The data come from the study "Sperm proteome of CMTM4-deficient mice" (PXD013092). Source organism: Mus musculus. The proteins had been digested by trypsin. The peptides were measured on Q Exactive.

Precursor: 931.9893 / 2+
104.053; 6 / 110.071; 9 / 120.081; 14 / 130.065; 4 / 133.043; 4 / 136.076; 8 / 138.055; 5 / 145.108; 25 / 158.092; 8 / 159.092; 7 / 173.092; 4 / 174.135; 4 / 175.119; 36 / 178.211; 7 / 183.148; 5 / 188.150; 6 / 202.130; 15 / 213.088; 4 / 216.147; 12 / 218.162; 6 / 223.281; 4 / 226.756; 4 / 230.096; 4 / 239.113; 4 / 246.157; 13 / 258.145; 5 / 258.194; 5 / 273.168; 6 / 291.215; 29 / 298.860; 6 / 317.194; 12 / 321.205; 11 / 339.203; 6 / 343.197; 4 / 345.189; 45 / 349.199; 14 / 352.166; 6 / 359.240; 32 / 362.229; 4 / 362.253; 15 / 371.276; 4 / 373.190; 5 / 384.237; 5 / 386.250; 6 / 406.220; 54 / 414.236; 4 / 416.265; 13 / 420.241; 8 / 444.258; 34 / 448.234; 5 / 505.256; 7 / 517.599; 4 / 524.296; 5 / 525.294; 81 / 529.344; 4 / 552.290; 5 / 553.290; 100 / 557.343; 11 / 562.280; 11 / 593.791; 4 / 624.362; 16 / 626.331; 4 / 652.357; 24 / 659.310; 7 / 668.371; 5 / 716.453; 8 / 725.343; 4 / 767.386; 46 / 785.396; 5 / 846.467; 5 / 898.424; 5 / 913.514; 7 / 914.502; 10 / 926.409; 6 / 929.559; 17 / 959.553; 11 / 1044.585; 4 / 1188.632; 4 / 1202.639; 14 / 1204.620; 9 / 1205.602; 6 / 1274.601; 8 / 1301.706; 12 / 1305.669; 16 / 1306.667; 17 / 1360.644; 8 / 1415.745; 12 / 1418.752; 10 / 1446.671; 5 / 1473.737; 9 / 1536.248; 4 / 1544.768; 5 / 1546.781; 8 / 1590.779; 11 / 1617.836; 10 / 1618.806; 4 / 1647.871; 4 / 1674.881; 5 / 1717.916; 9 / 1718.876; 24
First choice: (+144.10)-TAMNVNEIFMAIAK(+144.10) and a sodium ion in place of a proton (+21.982 Da), position not fixed by the fragments, probability 90%
Protein match: Ras-related protein Rab-5C (Rab5c, P35278); Residues: 167-180; Observed mass: 1861.964 Da
Ion assignments:
291.215: y1 +K(+144.10)
362.253: y2 +A
1202.639: y9
1301.706: y10 +V
1415.745: y11 +N
1546.781: y12 +M
1617.836: y13 +A
246.157: b1 +(+144.10)-T
317.194: b2 +A
448.234: b3 +M
562.280: b4 +N
926.409: b7 +VNE(+21.98)
529.344: y4-NH3
218.162: a1
420.241: a3
898.424: a7
104.053: imm M
120.081: imm F
145.108: intact tag